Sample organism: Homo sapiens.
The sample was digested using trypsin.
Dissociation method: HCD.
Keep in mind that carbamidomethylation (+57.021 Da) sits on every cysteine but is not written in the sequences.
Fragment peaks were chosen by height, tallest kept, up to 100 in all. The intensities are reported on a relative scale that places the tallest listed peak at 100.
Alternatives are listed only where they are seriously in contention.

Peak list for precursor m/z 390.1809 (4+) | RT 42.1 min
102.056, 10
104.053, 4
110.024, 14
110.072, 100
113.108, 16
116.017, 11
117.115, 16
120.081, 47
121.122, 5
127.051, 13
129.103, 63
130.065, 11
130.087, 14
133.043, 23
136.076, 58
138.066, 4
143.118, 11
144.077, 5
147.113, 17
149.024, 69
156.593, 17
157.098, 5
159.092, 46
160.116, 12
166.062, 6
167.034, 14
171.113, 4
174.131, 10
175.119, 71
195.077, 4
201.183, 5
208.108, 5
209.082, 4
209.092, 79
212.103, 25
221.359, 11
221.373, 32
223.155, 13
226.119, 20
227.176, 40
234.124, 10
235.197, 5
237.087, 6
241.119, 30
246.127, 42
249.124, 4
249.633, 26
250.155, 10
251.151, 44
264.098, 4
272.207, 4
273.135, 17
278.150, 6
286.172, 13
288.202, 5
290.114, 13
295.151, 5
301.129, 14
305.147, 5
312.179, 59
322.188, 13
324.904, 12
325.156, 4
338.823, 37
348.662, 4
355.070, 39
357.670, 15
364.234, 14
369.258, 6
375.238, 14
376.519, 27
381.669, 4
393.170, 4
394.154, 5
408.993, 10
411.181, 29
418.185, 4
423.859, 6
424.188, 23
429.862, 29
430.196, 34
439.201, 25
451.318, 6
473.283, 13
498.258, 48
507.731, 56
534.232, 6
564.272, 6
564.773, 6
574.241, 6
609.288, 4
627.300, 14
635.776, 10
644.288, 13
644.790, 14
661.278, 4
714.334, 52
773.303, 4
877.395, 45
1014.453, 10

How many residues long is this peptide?
Residues: 12.

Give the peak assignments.
175.119 = y1, 312.179 = y2, 156.593 = y2^2+, 498.258 = y3, 249.633 = y3^2+, 627.300 = y4, 714.334 = y5, 357.670 = y5^2+, 877.395 = y6, 439.201 = y6^2+, 1014.453 = y7, 507.731 = y7^2+, 338.823 = y7^3+, 564.272 = y8^2+, 376.519 = y8^3+, 644.288 = y9^2+, 429.862 = y9^3+, 295.151 = y2-NH3, 241.119 = y3-NH3^2+, 609.288 = y4-H2O, 305.147 = y4-H2O^2+, 348.662 = y5-H2O^2+, 430.196 = y6-H2O^2+, 635.776 = y9-NH3^2+, 144.077 = a2, 129.103 = internal GV-CO, 157.098 = internal GV, 223.155 = internal LH-CO, 251.151 = internal LH, 273.135 = internal HY-CO, 301.129 = internal HY, 411.181 = internal CLH, 574.241 = internal CLHY, 102.056 = imm E, 110.072 = imm H, 133.043 = imm C(cam), 136.076 = imm Y, 159.092 = imm W, 564.773 = y8^2+ iso1, 644.790 = y9^2+ iso1

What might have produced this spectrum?
- NGVCLHYSEWHR	99%

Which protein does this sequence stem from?
Trafficking protein particle complex subunit 1 (TRAPPC1, Q9Y5R8), residues 12 to 23.